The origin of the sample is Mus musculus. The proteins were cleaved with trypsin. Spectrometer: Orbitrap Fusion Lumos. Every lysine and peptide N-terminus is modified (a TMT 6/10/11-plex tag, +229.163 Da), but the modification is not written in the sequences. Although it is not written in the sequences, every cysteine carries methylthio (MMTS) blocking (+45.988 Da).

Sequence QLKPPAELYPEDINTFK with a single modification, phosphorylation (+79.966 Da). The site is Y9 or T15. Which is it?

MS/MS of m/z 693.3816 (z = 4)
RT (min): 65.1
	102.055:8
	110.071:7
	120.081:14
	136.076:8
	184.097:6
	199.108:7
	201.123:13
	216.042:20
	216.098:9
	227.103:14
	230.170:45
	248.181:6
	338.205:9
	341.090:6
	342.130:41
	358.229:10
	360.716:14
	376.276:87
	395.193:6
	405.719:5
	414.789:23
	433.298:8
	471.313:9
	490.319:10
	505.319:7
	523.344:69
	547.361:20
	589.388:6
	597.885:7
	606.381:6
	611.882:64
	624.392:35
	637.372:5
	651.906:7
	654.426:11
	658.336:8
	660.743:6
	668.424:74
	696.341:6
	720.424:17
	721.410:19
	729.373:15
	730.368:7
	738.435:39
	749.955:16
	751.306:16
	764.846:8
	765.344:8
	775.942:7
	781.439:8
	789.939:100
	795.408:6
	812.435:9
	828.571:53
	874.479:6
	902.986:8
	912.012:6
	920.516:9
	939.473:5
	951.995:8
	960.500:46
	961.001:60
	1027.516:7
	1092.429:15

It is on Y9, making the peptide QLKPPAELY(+79.97)PEDINTFK. What is seen for y4 at 738.435, b9(2+) at 789.939 and b12(2+) at 960.500 fits Y9 and does not fit T15.

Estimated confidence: 99%
What each peak is:
376.276  y1
523.344  y2
624.392  y3
738.435  y4
358.229  b1
471.313  b2
828.571  b3
414.789  b3(2+)
547.361  b6(2+)
611.882  b7(2+)
668.424  b8(2+)
789.939  b9(2+)
902.986  b11(2+)
960.500  b12(2+)
606.381  y3-18
720.424  y4-18
721.410  y4-17
360.716  y4-18(2+)
951.995  b12-17(2+)
199.108  PE-28 internal
216.098  NT internal
227.103  PE internal
341.090  Y(+79.97)P internal
342.130  PED internal
395.193  PPAE internal
751.306  PPAELY(+79.97) internal
102.055  imm E
120.081  imm F
136.076  imm Y
216.042  imm Y(ph)
230.170  whole tag
961.001  b12(2+) iso1